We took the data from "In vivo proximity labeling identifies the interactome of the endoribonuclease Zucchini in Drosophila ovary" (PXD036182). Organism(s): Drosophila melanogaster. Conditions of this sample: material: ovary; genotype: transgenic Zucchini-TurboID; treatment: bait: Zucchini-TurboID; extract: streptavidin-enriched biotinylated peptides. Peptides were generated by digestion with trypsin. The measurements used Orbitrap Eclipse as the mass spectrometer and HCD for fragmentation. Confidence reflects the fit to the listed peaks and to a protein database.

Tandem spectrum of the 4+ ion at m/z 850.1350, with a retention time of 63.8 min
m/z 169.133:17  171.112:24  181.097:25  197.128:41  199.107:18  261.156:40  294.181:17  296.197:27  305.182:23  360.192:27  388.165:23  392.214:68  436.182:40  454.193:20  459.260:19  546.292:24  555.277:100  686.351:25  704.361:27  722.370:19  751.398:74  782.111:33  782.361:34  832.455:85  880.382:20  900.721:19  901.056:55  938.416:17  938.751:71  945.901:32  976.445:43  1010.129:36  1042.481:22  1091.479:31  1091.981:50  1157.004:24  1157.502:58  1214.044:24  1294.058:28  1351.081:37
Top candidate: EGSPTLLNC(+57.02)LMYKMC(+57.02)YYRFGQMYTEGGK
Match probability: 0.90
Could also be: n/a
PTMs: carbamidomethylation on C9 and carbamidomethylation on C15
Formula: C149H225N37O44S5
Monoisotopic mass: 3396.5110 Da
Precursor error: -0.0 ppm
Bond coverage: 7 of 27
Measured neutral mass: 3396.511 Da
Assignments:
m/z 261.156: y3
m/z 880.382: y14++
m/z 945.901: y15++
m/z 1091.479: y17++
m/z 1157.004: y18++
m/z 900.721: y21+++
m/z 938.416: y22+++
m/z 454.193: b5-H2O
m/z 901.056: y21+++ iso1
m/z 1091.981: y17++ iso1
m/z 1157.502: y18++ iso1